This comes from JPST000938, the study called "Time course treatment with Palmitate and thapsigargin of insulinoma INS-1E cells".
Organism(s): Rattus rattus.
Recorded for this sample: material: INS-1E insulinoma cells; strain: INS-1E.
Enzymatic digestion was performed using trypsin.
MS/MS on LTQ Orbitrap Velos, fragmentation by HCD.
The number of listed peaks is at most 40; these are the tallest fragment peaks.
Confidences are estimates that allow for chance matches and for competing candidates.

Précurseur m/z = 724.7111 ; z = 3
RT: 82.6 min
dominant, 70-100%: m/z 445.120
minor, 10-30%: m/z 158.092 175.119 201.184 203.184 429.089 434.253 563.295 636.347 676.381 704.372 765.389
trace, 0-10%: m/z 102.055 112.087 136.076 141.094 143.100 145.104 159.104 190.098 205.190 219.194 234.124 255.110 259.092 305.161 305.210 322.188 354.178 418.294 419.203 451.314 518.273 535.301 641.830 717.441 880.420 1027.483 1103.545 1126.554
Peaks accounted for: y1 at 175.12, y2 at 322.19, y5 at 636.35, y6 at 765.39, y7 at 880.42, y8 at 1027.48, y9 at 1126.55, y10^2 at 641.83, b1 at 434.25, b2 at 563.30, b3 at 676.38, b9^2 at 704.37, y1-17 at 158.09, y2-17 at 305.16, y3-17 at 419.20, a2 at 535.30, int DRVF at 518.27, immonium E at 102.06, immonium R-17 at 112.09, whole tag at 305.21
Proposed sequence: [iTRAQ8plex]-EELVDRVFDESLNFR (almost certain)
PTMs: an iTRAQ 8-plex tag on the N-terminus; Calculated monoisotopic mass: 2171.1166 Da; Error: -2.3 ppm; Explained intensity: 48%; Bonds covered: 11 of 14; From protein: RCG20491, isoform CRA_a (Cep170, A6JGC3); Protein positions: 1286-1300; Precursor neutral mass: 2171.111 Da; Order not shown by the fragments: V4-D5, S11-N13